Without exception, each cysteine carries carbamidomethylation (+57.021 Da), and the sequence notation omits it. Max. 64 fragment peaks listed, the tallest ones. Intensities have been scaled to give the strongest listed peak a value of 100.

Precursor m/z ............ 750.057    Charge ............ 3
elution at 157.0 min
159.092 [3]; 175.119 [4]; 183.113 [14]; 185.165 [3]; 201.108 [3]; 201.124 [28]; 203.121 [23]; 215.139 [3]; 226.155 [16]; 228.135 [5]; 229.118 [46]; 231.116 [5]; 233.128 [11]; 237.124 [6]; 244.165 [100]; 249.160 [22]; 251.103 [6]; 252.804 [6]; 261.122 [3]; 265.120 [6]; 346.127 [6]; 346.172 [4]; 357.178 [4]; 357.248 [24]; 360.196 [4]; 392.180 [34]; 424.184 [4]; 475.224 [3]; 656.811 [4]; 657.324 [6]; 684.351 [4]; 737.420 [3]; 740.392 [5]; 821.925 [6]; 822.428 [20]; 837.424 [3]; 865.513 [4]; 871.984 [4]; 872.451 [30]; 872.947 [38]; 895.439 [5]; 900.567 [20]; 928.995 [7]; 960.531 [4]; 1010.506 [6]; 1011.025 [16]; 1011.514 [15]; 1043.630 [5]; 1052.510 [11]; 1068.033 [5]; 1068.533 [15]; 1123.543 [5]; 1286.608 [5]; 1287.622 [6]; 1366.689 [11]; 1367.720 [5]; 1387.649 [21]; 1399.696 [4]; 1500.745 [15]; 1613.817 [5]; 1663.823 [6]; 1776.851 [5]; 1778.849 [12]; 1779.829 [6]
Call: IDYLTYLDTFDRLFDIPK - 99%
Modifications: none
Molecular formula: C107H158N22O31
Theoretical neutral mass: 2247.1463 Da
Intensity explained: 51%
Cleavages seen: 10 of 17
From protein: Splicing factor 3A subunit 3 (NEMVEDRAFT_v1g142815, A7T279)
Species: Nematostella vectensis
Fragment assignments:
y2: 244.17
y3: 357.25
y11: 1366.69
y12++: 740.39
y13++: 821.93
y14++: 872.45
y15++: 929.00
y16++: 1010.51
y17++: 1068.03
b2: 229.12
b3: 392.18
b14: 1776.85
y2-H2O: 226.16
a2: 201.12
internal-LT: 215.14
internal-TY-CO: 237.12
internal-TY: 265.12
y14++ isotope: 872.95

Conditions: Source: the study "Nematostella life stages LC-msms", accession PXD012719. Origin (species): Nematostella vectensis. Enzyme: trypsin. The instrument in this experiment was Q Exactive; ions were fragmented by HCD.